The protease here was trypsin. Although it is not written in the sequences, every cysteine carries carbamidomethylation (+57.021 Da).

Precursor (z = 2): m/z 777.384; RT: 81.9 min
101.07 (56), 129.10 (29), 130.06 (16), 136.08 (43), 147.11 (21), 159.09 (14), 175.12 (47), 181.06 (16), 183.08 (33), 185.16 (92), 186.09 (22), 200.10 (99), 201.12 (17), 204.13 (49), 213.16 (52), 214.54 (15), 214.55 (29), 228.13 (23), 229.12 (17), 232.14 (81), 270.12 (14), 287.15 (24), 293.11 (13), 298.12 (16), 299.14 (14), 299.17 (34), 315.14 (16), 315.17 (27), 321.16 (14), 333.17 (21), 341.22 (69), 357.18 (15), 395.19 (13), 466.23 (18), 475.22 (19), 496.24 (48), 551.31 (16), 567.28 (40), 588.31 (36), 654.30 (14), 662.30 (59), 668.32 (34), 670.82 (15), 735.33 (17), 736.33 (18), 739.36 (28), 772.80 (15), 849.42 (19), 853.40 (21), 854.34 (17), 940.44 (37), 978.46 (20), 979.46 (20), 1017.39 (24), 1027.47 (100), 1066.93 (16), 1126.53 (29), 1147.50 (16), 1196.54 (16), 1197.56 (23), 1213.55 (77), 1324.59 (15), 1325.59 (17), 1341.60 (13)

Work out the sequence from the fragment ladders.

The precursor ion (m/z 777.384, charge 2+) has a neutral mass of 1552.753 Da.

For the y series, read from the C-terminus and start from water plus a proton (19.018):
y1 147.11: +128.09 = K
y2 204.13: +57.02 = G
y3 333.17: +129.04 = E
y4 496.24: +163.07 = Y
y5 567.28: +71.04 = A
y6 668.32: +101.04 = T
y7 739.36: +71.04 = A
y8 853.40: +114.04 = N
y9 940.44: +87.04 = S
y10 1027.47: +87.03 = S
y11 1213.55: +186.08 = W
y12 1341.60: +128.05 = Q
From the last y ion to the whole peptide (MH+): 212.16 = a gap consistent with L/I + V

b series from the N-terminal end, starting value H+ (1.007):
b2 213.16: +212.15 = a gap consistent with L/I + V
b3 341.22: +128.06 = Q

That gives {212.15}QWSSNATAYEGK; these steps do not settle the rest.

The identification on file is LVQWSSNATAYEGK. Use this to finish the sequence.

LV accounts for the 212.15 gap (calc. 212.152).
Total: 1552.752 Da calculated, 1552.753 Da from the precursor.

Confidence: 0.99
Fragment matches:
  101.07 immonium Q
  129.10 y(1)-H2O
  136.08 immonium Y
  147.11 y(1)
  159.09 immonium W
  185.16 a(2)
  186.09 internal-NA
  204.13 y(2)
  213.16 b(2)
  228.13 internal-VQ
  287.15 internal-QW-CO
  293.11 internal-YE
  315.14 internal-QW
  315.17 y(3)-H2O
  333.17 y(3)
  341.22 b(3)
  496.24 y(4)
  567.28 y(5)
  662.30 y(12)-H2O++
  668.32 y(6)
  739.36 y(7)
  853.40 y(8)
  940.44 y(9)
  1027.47 y(10)
  1213.55 y(11)
  1324.59 y(12)-NH3
  1325.59 y(12)-NH3 13C
  1341.60 y(12)